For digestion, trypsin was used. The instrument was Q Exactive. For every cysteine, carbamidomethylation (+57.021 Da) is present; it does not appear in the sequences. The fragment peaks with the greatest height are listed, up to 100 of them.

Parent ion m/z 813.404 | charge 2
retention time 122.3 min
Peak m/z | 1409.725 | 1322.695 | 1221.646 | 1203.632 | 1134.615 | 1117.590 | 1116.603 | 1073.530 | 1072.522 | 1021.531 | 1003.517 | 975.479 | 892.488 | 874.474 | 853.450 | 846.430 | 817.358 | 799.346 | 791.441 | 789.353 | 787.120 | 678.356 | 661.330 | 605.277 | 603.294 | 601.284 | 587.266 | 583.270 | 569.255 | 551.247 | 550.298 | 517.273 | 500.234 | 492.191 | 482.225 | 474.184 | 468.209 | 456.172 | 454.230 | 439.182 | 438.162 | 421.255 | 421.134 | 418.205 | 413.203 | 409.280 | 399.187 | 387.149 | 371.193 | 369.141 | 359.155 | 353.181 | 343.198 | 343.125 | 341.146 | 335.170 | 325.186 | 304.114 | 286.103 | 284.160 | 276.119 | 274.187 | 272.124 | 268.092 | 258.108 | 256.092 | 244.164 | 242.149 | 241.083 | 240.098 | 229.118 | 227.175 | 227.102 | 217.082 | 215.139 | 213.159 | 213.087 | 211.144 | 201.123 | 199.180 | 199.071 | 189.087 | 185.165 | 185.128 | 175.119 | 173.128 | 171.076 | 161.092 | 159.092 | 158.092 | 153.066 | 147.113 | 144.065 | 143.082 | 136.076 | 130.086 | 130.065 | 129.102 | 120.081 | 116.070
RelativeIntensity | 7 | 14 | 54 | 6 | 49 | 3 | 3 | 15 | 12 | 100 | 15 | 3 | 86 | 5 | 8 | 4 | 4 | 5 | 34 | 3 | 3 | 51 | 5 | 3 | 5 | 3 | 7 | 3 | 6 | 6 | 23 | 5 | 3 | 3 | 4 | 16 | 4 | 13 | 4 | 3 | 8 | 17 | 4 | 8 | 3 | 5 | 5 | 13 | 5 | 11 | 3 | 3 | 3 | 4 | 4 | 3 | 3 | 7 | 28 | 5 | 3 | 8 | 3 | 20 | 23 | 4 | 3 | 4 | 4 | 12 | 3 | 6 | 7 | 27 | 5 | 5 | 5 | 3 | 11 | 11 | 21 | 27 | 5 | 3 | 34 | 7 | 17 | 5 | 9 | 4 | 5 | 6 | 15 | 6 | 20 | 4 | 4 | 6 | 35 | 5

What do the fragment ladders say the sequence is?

Since the precursor at m/z 813.404 has charge 2+, its neutral mass is 1624.793 Da.

Reading from the C-terminal end, the y series starts at water plus a proton (19.018):
y1 175.119: +156.101 = R
y2 274.187: +99.068 = V
y3 421.255: +147.068 = F
y4 550.298: +129.043 = E
y5 678.356: +128.058 = Q
y6 791.441: +113.085 = L/I
y7 892.488: +101.047 = T
y8 1021.531: +129.043 = E
y9 1134.615: +113.084 = L/I
y10 1221.646: +87.031 = S
y11 1322.695: +101.049 = T
y12 1409.725: +87.030 = S
What remains between the final y ion and the whole peptide (MH+)? 216.08 = a gap that could be D + T, or E + S

From a start of one proton (1.007), the b ions read from the N-terminal end:
b2 217.082: +216.075 = a gap that could be D + T, or E + S
b3 304.114: +87.032 = S
b5 492.191: +188.077 = a gap that could be G + M, or S + T
b6 605.277: +113.086 = L/I

Sequence with mass gaps: <216.075>STSLETLQEFVR. Leu and Ile weigh the same, so both are written L.

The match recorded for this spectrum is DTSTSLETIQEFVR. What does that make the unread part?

216.075: DT, 216.075 by calculation
The peptide's calculated mass is 1624.794 Da.

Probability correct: 99%
Labelled peaks: y(1) at 175.119 | y(2) at 274.187 | y(3) at 421.255 | y(4) at 550.298 | y(5) at 678.356 | y(6) at 791.441 | y(7) at 892.488 | y(8) at 1021.531 | y(9) at 1134.615 | y(10) at 1221.646 | y(11) at 1322.695 | y(12) at 1409.725 | b(2) at 217.082 | b(3) at 304.114 | b(5) at 492.191 | b(6) at 605.277 | y(1)-NH3 at 158.092 | y(5)-NH3 at 661.330 | y(7)-H2O at 874.474 | y(8)-H2O at 1003.517 | y(9)-H2O at 1116.603 | y(9)-NH3 at 1117.590 | y(10)-H2O at 1203.632 | b(2)-H2O at 199.071 | b(3)-H2O at 286.103 | b(4)-H2O at 387.149 | b(5)-H2O at 474.184 | b(6)-H2O at 587.266 | b(8)-H2O at 817.358 | a(2) at 189.087 | a(3) at 276.119 | int. SL-CO at 173.128 | int. SL at 201.123 | int. TI at 215.139 | int. QE-H2O at 240.098 | int. IQ at 242.149 | int. QE at 258.108 | int. TIQ-H2O at 325.186 | int. TIQ at 343.198 | int. IQE-H2O at 353.181 | int. IQE at 371.193 | imm F at 120.081